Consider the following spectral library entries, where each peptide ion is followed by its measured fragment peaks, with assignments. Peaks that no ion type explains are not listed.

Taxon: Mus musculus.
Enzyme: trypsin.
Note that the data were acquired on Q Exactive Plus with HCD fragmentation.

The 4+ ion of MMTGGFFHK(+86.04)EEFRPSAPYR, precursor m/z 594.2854
104.053 65 immonium M
110.072 30 immonium H
120.081 51 immonium F
158.093 5 y1-NH3
159.076 11 int. TG
175.120 27 y1
205.100 8 int. GF
216.099 21 int. TGG
233.095 6 int. MT
235.094 51 a2
257.140 6 int. FH-CO
262.119 8 int. GGF
263.087 12 b2
285.135 7 int. FH
363.169 5 int. TGGF
418.210 6 y3-NH3
435.235 8 y3
497.268 36 y8++
506.274 5 y4
534.941 35 y12+++
561.790 20 y9++
583.967 10 y13+++
584.297 20 y13+++ M+1
626.310 42 y10++
632.989 8 y14+++
651.996 16 y15+++
671.001 27 y16+++
671.335 38 y16+++ M+1
690.360 40 y6
704.685 38 y17+++
724.364 5 y11-H2O++
724.870 9 y11-NH3++
733.378 90 y11++
793.404 10 y12-NH3++
801.908 100 y12++
875.441 61 y13++
948.974 13 y14++
976.495 9 y8-NH3
977.491 13 y15++
997.480 6 y16-NH3++
1006.002 32 y16++
1056.516 11 y17++
1234.585 5 y10-NH3
1448.725 5 y11-NH3
Reliability: 90%

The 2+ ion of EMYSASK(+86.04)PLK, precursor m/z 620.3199
102.055 5 a1
104.052 5 immonium M
129.102 11 y1-H2O
130.086 9 y1-NH3
131.081 3 int. SA-CO
136.076 100 immonium Y
147.113 24 y1
159.077 4 int. SA
183.149 11 int. PL-CO
211.144 8 int. PL
223.109 10 int. YS-CO
233.095 56 a2
243.081 5 b2-H2O
251.103 6 int. YS
260.197 6 y2
261.091 15 b2
284.161 5 int. SK(+86.04)-H2O
302.173 5 int. SK(+86.04)
339.239 6 y3-H2O
357.251 85 y3
382.145 2 int. MYS
406.149 2 b3-H2O
571.386 9 y4
658.417 20 y5
729.450 18 y6
816.487 45 y7
962.519 3 y8-NH3
979.549 26 y8
Reliability: 90%

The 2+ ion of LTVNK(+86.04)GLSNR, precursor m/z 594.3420
173.129 19 int. TV-CO
175.120 15 y1
183.113 4 int. TV-H2O
186.124 3 int. VN-CO
187.145 42 a2
197.129 26 b2-H2O
201.124 7 int. TV
214.120 5 int. VN
215.140 29 b2
289.163 8 y2
296.198 12 b3-H2O
315.167 4 int. TVN
329.184 13 int. NK(+86.04)
359.169 5 y3-NH3
376.195 25 y3
380.723 5 y6++
386.206 2 int. NK(+86.04)G
400.255 2 a4
410.245 2 b4-H2O
428.253 9 b4
437.740 5 y7++
489.281 12 y4
528.291 3 y5-H2O
529.285 7 y9-NH3++
546.301 100 y5
642.388 3 b5
742.423 4 y6-H2O
743.412 4 y6-NH3
760.434 41 y6
856.467 5 y7-H2O
857.452 16 y7-NH3
874.478 96 y7
956.520 8 y8-NH3
973.547 58 y8
1056.594 3 y9-H2O
1057.571 4 y9-NH3
1074.595 23 y9
Reliability: 90%